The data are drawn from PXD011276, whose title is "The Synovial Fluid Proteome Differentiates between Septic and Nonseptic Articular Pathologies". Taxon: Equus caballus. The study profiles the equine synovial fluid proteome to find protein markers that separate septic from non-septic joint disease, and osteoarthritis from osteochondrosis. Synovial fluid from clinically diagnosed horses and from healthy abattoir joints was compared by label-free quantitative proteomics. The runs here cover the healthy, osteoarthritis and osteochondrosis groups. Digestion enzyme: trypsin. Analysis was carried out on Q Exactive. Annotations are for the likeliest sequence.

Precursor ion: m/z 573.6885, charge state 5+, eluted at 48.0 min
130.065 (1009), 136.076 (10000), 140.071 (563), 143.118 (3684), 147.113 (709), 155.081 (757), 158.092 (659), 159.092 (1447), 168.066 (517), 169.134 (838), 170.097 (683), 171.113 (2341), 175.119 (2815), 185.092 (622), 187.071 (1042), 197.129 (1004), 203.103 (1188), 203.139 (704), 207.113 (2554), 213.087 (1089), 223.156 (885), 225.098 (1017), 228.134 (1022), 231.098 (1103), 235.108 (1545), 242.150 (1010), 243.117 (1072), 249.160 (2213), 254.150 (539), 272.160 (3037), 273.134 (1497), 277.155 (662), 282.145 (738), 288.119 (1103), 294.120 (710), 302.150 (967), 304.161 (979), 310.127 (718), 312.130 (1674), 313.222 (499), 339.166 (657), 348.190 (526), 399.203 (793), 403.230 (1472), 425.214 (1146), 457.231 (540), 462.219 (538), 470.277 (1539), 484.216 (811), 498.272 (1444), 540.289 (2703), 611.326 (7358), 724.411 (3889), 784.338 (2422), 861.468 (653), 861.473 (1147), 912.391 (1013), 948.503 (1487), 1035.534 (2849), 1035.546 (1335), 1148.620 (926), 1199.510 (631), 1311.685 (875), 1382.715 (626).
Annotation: [(175.12, "y1"), (304.16, "y2"), (403.23, "y3"), (540.29, "y4"), (611.33, "y5"), (724.41, "y6"), (861.47, "y7"), (948.50, "y8"), (1035.53, "y9"), (1148.62, "y10"), (1311.69, "y11"), (1382.72, "y12"), (457.23, "b3"), (784.34, "b6"), (912.39, "b7"), (1199.51, "b10"), (158.09, "y1-17"), (273.13, "a2"), (143.12, "int(GL-28)"), (171.11, "int(GL)"), (185.09, "int(DP-28)"), (187.07, "int(EG)"), (203.10, "int(TE-28)"), (207.11, "int(AY-28)"), (213.09, "int(DP)"), (225.10, "int(SH)"), (228.13, "int(GLG)"), (231.10, "int(TE)"), (235.11, "int(AY)"), (242.15, "int(GLA)"), (249.16, "int(YL-28)"), (277.16, "int(YL)"), (288.12, "int(TEG)"), (294.12, "int(SSH-18)"), (312.13, "int(SSH)"), (348.19, "int(LAY)"), (425.21, "int(LSSH)"), (484.22, "int(RDPD)"), (136.08, "imm. Y"), (159.09, "imm. W")]
Best hit: NWRDPDQTEGLGLAYLSSHIAHVER
Probability: 99%
Matched intensity: 76%; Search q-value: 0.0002; From protein: Gelsolin (GSN, Q28372); Location: 344-368; Taxon: Equus caballus